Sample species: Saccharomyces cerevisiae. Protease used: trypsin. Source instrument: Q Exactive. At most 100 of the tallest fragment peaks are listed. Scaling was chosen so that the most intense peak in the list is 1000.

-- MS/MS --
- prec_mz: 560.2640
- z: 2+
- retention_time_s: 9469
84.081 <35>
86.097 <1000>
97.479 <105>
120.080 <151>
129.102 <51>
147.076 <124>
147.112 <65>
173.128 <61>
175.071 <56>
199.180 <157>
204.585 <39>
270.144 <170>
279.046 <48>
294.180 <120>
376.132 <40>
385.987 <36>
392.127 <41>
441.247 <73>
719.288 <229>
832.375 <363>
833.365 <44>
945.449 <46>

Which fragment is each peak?
84.081: imm. K-NH3 | 86.097: imm. L/I | 120.080: imm. F | 129.102: y1-H2O | 147.076: a2 | 147.112: y1 | 175.071: b2 | 270.144: b3-H2O | 279.046: int C[Methylthio]E | 294.180: y2 | 392.127: int IC[Methylthio]E | 441.247: y3 | 719.288: y5 | 832.375: y6 | 945.449: y7

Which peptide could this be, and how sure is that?
SSIIC[Methylthio]EFFK
Estimated probability: 99%

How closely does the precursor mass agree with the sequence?
Since the calculated m/z is 560.2643, the error works out to -0.5 ppm.

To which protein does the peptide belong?
Glycerol-3-phosphate dehydrogenase, mitochondrial (GUT2, P32191), residues 531 to 539.

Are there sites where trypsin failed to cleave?
No, none.

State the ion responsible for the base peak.
The annotation at m/z 86.097 is imm. L/I, which stands for the immonium ion of leucine or isoleucine.